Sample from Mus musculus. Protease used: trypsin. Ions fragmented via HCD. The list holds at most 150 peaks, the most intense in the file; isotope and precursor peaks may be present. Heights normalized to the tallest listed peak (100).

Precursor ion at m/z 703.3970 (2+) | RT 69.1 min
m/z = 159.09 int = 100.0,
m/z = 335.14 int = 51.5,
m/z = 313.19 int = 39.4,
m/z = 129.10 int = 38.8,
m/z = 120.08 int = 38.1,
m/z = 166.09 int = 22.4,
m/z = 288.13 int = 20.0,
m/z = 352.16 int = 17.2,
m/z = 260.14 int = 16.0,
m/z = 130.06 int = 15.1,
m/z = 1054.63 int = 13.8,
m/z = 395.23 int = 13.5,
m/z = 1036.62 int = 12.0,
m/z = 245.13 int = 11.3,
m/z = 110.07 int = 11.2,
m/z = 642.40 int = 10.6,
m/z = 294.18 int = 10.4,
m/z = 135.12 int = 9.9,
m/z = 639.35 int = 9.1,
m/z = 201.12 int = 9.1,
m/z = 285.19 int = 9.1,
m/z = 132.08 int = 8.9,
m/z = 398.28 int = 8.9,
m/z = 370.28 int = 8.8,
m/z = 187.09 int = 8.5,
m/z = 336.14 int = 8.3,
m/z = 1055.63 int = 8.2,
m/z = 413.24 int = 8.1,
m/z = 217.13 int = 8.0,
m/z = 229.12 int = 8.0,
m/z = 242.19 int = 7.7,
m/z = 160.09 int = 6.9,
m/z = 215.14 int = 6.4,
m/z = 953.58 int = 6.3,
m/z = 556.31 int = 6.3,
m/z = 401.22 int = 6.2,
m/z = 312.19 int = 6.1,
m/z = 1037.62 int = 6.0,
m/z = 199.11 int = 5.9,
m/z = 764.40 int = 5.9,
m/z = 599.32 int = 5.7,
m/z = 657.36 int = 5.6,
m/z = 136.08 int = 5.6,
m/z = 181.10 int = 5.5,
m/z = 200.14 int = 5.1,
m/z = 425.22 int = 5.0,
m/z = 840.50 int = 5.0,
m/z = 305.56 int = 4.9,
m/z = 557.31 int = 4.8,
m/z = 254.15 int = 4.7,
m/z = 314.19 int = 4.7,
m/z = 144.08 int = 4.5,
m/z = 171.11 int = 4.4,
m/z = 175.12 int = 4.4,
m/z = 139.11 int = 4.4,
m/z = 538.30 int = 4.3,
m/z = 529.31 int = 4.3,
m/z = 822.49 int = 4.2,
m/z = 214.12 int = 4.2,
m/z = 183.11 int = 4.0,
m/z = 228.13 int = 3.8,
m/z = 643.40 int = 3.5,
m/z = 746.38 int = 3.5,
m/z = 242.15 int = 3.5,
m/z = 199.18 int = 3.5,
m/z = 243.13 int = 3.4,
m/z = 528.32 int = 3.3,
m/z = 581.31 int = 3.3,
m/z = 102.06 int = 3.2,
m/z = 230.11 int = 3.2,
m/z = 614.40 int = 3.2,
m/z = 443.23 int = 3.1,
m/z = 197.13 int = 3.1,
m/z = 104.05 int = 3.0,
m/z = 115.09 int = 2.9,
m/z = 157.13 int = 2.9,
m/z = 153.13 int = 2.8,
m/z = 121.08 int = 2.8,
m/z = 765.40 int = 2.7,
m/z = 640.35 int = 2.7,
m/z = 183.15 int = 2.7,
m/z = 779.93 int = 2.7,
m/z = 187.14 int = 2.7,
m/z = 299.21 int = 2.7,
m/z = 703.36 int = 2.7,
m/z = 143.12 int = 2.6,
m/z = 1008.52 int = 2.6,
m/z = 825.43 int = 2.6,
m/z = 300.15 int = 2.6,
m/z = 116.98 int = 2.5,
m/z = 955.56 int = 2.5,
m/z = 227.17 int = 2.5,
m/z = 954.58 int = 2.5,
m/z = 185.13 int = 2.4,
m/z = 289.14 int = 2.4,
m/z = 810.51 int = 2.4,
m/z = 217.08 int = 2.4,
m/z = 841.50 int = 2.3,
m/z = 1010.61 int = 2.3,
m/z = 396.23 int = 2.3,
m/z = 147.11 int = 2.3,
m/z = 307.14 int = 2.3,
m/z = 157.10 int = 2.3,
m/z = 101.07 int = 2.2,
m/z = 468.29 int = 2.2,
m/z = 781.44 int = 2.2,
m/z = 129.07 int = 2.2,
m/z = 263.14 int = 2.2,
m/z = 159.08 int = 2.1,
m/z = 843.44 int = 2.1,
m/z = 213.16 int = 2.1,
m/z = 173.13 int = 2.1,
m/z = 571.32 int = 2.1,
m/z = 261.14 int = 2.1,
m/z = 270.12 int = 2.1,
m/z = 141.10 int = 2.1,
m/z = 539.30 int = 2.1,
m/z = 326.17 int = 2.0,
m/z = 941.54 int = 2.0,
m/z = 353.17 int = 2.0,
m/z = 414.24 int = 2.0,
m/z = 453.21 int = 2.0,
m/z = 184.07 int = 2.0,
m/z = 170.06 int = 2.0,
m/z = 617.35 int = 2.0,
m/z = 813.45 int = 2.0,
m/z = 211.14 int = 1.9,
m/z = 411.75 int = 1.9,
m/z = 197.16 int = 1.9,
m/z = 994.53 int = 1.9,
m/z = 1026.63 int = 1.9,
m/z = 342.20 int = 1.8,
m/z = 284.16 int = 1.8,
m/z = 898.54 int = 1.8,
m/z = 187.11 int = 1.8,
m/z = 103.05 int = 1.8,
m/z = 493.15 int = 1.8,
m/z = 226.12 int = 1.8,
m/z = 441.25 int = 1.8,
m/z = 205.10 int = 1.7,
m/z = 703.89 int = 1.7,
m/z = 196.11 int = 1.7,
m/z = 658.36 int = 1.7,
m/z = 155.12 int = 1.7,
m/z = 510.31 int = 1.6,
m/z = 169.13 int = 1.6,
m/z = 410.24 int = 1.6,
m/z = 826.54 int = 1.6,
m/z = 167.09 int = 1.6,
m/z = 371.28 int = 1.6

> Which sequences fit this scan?
IKGVPFPTLTWF (confidence 99%)

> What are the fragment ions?
120.08 is immonium F | 121.08 is immonium F isotope | 159.09 is immonium W | 160.09 is immonium W isotope | 166.09 is y1 | 167.09 is y1 isotope | 242.19 is b2 | 254.15 is internal-GVP | 285.19 is internal-KGV | 294.18 is internal-PTL-18 | 299.21 is b3 | 312.19 is internal-PTL | 313.19 is b6-17^2 | 352.16 is y2 | 353.17 is y2 isotope | 370.28 is a4 | 371.28 is a4 isotope | 398.28 is b4 | 401.22 is internal-LTW | 411.75 is b8-18^2 | 413.24 is internal-PTLT | 414.24 is internal-PTLT isotope | 441.25 is internal-VPFP | 443.23 is internal-PFPT | 453.21 is y3 | 468.29 is b9-18^2 | 556.31 is internal-PFPTL | 599.32 is internal-PTLTW | 614.40 is a6 | 642.40 is b6 | 643.40 is b6 isotope | 657.36 is internal-PFPTLT | 658.36 is internal-PFPTLT isotope | 746.38 is y6-18 | 764.40 is y6 | 765.40 is y6 isotope | 822.49 is b8-18 | 840.50 is b8 | 841.50 is b8 isotope | 953.58 is b9 | 954.58 is b9 isotope | 1008.52 is y8 | 1026.63 is a10 | 1036.62 is b10-18 | 1037.62 is b10-18 isotope | 1054.63 is b10 | 1055.63 is b10 isotope

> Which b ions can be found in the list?
b2, b3, b4, b6, b8, b9 and b10.

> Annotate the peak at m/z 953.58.
The ion observed at m/z 953.58 is b9. It represents the first 9 residues (IKGVPFPTL), charge 1+.

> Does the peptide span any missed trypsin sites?
1 missed: after K2.

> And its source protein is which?
Titin (Ttn, A2ASS6), residues 17929 to 17940.